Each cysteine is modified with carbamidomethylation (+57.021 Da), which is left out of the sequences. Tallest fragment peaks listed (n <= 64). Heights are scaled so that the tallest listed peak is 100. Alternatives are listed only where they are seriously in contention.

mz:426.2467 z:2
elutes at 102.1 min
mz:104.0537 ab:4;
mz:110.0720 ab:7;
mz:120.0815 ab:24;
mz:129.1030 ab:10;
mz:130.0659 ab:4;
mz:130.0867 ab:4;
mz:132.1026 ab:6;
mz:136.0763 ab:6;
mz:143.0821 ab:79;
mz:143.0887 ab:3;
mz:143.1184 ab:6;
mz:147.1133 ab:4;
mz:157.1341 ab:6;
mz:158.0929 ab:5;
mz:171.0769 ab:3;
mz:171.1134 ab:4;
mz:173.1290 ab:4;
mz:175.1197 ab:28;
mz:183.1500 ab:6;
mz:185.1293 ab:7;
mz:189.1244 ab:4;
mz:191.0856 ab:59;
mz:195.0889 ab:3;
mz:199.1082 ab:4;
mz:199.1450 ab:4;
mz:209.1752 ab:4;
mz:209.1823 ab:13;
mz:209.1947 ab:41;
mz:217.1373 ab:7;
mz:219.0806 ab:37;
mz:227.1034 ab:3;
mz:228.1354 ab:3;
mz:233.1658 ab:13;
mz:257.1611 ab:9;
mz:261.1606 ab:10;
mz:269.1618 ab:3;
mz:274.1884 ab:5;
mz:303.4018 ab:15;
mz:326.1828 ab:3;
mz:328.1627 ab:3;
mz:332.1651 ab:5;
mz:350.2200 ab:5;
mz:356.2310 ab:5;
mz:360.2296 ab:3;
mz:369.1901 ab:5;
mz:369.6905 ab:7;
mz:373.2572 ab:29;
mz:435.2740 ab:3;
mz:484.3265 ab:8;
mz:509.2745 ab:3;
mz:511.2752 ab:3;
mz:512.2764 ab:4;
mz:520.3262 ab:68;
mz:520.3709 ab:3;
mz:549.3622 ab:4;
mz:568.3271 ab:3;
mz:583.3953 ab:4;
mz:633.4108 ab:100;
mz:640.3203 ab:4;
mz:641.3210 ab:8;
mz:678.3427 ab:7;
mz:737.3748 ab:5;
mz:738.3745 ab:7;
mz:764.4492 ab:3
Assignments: 175.12 [y1 +R], 274.19 [y2 +V], 373.26 [y3 +V], 520.33 [y4 +F], 633.41 [y5 +L], 764.45 [y6 +M], 219.08 [b2 +SM], 332.17 [b3 +L], 158.09 [y1-NH3], 257.16 [y2-NH3], 356.23 [y3-NH3], 191.09 [a2], 199.15 [int(VV)], 233.17 [int(LF-CO)], 261.16 [int(LF)], 360.23 [int(LFV)], 104.05 [M immonium], 120.08 [F immonium]
Top candidate: SMLFVVR 0.99
Modified residues: none
Formula: C39H66N10O9S
Calculated monoisotopic mass: 850.4735 Da
Precursor error: +6.3 ppm
Matched intensity: 54%
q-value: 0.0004
Observed mass: 850.479 Da

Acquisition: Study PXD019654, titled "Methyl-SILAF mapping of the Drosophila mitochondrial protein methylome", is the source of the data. Species of origin: Drosophila melanogaster. Proteolysis was carried out with trypsin. Precursor fragmentation: HCD.